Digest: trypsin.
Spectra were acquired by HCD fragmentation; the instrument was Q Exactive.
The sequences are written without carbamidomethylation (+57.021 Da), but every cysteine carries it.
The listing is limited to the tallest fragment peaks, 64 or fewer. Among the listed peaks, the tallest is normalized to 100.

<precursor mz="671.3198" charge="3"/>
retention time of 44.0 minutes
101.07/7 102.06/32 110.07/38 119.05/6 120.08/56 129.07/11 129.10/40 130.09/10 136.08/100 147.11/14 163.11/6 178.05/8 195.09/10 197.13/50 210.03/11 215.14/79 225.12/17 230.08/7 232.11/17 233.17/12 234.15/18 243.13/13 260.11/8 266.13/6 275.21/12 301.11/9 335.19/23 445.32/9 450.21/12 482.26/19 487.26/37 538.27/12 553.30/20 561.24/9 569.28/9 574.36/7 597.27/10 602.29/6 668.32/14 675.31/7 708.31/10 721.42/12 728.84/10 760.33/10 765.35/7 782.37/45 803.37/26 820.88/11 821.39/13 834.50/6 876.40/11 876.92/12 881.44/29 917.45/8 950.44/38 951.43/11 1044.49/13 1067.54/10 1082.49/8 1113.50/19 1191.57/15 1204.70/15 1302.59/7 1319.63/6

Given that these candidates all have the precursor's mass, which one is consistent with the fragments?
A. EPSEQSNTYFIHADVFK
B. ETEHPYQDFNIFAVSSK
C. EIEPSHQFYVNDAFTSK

C, which is EIEPSHQFYVNDAFTSK. b and y ions that find a matching peak: 2 for A, 2 for B and 15 for C.

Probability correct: 99%
Assignments:
| m/z | ion |
|---|---|
| 101.07 | Imm-Q |
| 102.06 | a1+ |
| 110.07 | Imm-H |
| 120.08 | Imm-F |
| 129.10 | y1-H2O+ |
| 130.09 | y1-NH3+ |
| 136.08 | Imm-Y |
| 147.11 | y1+ |
| 215.14 | a2+ |
| 225.12 | b2-H2O+ |
| 230.08 | int ND |
| 234.15 | y2+ |
| 243.13 | b2+ |
| 266.13 | int HQ |
| 301.11 | int NDA |
| 335.19 | y3+ |
| 450.21 | int PSHQ |
| 482.26 | y4+ |
| 538.27 | int QFYV |
| 553.30 | y5+ |
| 597.27 | int PSHQF |
| 668.32 | y6+ |
| 675.31 | b6-H2O+ |
| 728.84 | y12++ |
| 765.35 | y7-NH3+ |
| 782.37 | y7+ |
| 803.37 | b7-H2O+ |
| 820.88 | y14++ |
| 821.39 | b7+ |
| 876.40 | y15-H2O++ |
| 881.44 | y8+ |
| 950.44 | b8-H2O+ |
| 951.43 | b8-NH3+ |
| 1044.49 | y9+ |
| 1113.50 | b9-H2O+ |
| 1191.57 | y10+ |
| 1302.59 | y11-NH3+ |
| 1319.63 | y11+ |